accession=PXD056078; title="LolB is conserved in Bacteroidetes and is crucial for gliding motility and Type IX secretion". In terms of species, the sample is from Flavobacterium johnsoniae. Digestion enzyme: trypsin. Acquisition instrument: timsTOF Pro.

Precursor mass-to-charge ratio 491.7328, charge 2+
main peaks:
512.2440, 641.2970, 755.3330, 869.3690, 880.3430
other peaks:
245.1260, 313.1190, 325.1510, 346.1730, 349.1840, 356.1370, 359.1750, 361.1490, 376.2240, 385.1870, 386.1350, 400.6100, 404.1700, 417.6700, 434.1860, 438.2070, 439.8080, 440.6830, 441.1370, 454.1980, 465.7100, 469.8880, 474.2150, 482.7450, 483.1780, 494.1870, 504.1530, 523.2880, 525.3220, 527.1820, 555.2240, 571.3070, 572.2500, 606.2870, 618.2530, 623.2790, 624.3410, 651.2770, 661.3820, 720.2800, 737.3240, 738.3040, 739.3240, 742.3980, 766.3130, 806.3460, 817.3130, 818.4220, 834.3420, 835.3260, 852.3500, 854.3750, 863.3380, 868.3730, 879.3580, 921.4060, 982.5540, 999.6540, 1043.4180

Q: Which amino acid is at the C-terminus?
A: Arginine, symbol R.

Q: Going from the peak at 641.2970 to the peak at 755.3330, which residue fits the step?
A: The interval measures 114.0360 and matches asparagine (N), residue mass 114.0429.

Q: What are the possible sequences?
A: LNNEYSSR - secure

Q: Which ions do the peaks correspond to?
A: y6 (755.3330), y7 (869.3690), y4 (512.2440), y5 (641.2970), y3 (349.1840), y5-H2O (623.2790), y7-NH3 (852.3500), y6-NH3 (738.3040), b3-NH3 (325.1510), y6-H2O (737.3240), b4-NH3 (454.1980), internal NEYS (494.1870), y2-NH3 (245.1260)

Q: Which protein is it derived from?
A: Lysophospholipase, alpha-beta hydrolase superfamily (SAMN05444388_115113, A0A1M5V390), residues 196 to 203.

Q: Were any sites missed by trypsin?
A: No site was missed.

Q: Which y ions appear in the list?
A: y3, y4, y5, y6 and y7.

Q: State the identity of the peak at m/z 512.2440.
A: The ion observed at m/z 512.2440 is y4. It represents the last 4 residues (YSSR), charge 1+.